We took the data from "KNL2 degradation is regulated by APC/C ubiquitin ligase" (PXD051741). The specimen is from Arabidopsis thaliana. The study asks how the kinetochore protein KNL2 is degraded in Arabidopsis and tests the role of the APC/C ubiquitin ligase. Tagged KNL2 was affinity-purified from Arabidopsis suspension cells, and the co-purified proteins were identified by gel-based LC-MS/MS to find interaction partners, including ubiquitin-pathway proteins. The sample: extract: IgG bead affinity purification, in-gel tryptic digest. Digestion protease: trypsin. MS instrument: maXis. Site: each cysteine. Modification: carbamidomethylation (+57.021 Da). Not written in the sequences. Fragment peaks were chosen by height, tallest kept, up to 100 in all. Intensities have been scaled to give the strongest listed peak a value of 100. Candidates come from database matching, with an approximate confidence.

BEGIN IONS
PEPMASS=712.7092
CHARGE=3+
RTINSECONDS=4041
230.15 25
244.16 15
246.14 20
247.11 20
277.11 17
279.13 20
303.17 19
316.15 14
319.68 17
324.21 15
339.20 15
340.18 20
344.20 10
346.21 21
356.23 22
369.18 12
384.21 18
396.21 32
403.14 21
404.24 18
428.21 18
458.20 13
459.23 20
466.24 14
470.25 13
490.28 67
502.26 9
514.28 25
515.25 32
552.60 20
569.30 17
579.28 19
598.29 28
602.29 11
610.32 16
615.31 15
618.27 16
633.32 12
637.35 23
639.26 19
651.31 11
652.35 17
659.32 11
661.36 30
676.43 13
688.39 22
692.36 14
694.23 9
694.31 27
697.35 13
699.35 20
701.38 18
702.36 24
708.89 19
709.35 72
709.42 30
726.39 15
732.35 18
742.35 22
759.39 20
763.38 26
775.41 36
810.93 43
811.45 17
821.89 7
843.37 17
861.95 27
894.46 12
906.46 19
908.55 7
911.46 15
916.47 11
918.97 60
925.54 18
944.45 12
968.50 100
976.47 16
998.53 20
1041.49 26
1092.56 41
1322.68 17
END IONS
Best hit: SIVDTADLTKPATWFPFAR (99%)
Precursor error: +0.3 ppm
Intensity explained: 28%
Backbone bonds with an ion: 9 of 18
Precursor neutral mass: 2135.106 Da
Order not shown by the fragments: S1-I2, D4-T5, D7-L8, P11-W14, P16-R19
Annotated peaks:
403.14 → internal DTAD
490.28 → y(4)
637.35 → y(5)
652.35 → y(11)-H2O 2+
661.36 → y(11) 2+
708.89 → y(12)-H2O 2+
775.41 → y(13) 2+
810.93 → y(14) 2+
906.46 → y(7)-H2O
916.47 → b(9)
918.97 → y(16) 2+
968.50 → y(17) 2+
1092.56 → y(9)